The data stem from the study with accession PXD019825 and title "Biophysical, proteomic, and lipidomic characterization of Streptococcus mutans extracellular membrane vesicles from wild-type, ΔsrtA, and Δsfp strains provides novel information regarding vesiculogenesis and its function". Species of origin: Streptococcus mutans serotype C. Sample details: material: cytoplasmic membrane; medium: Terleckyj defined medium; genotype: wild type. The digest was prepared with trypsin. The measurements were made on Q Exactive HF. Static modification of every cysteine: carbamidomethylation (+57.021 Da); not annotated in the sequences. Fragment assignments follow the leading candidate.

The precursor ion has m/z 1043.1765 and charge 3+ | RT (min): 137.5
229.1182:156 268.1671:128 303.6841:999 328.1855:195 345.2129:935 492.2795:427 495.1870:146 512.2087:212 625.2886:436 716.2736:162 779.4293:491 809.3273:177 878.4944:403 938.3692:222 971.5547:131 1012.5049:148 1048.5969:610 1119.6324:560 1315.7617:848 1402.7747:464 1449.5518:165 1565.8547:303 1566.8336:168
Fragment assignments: 345.21 y3, 492.28 y4, 779.43 y7, 878.49 y8, 1048.60 y10, 1119.63 y11, 1315.76 y13, 1402.77 y14, 1565.85 y15, 809.33 b8, 938.37 b9, 1449.55 b14, 328.19 y3-NH3, 229.12 VE internal, 512.21 PENGN internal, 625.29 PENGNI internal
Putative peptide: MMGDGFAVEPENGNIYSPVAGLVTSVFPTK - highly likely
PTMs: none; Cleavages seen: 12 of 29; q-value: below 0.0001; Observed mass: 3126.508 Da; Order taken from the database: M1-V8, P10-N14, P18-V19, G21-L22, T24-V26, P28-K30